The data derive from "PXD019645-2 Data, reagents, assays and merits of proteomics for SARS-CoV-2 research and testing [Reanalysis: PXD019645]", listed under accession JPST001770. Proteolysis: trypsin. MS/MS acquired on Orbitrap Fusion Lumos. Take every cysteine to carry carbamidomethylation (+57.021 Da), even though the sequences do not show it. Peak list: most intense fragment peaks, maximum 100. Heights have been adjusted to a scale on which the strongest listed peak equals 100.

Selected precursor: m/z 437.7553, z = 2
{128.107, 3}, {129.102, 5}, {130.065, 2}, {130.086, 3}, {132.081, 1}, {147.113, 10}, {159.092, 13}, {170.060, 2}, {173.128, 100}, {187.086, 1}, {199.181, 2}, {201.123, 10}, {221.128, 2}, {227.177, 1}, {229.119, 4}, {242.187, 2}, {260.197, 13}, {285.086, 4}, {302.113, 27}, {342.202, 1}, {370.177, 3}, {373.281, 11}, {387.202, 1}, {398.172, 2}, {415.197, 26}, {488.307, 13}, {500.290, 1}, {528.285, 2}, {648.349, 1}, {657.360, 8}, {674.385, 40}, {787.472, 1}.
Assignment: SLWDLLK, probability 55% / SIWDLLK, probability 40% / SIWDLIK, probability 5%
The I/L forms fit the peaks equally well.
Fragment annotation (best match): 129.102 -> y1-18 | 130.086 -> y1-17 | 147.113 -> y1 | 159.092 -> immonium W | 173.128 -> a2 | 199.181 -> internal LL-28 | 201.123 -> b2 | 227.177 -> internal LL | 229.119 -> internal DL | 242.187 -> y2-18 | 260.197 -> y2 | 302.113 -> internal WD | 342.202 -> internal DLL | 373.281 -> y3 | 387.202 -> b3 | 415.197 -> internal LWD | 488.307 -> y4 | 528.285 -> internal LWDL | 657.360 -> y5-17 | 674.385 -> y5 | 787.472 -> y6